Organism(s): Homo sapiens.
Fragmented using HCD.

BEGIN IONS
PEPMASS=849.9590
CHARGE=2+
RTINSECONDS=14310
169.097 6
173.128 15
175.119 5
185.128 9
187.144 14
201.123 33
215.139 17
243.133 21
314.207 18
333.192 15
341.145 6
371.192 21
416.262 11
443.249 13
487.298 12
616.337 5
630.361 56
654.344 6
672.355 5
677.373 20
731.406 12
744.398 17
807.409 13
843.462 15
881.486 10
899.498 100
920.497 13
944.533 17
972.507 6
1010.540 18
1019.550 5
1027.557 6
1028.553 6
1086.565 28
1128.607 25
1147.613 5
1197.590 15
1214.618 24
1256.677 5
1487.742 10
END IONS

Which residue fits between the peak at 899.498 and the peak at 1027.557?
The gap comes to 128.059. The residue that fits is glutamine (Q), residue mass 128.059.

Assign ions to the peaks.
333.192,y2
630.361,y5
731.406,y6
899.498,y8
1027.557,y9
1128.607,y10
201.123,b2
314.207,b3
443.249,b4
672.355,b6
881.486,y8-H2O
1010.540,y9-NH3
654.344,b6-H2O
173.128,a2
169.097,internal PA
215.139,internal LE-CO
243.133,internal LE
371.192,internal LEQ
1028.553,y9+i

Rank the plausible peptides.
  SLLEQTQPATPSLWK - 0.99

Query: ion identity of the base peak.
m/z 899.498 is identified as y8, representing the last 8 residues (PATPSLWK), charge 1+.

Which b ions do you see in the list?
b2, b3, b4 and b6.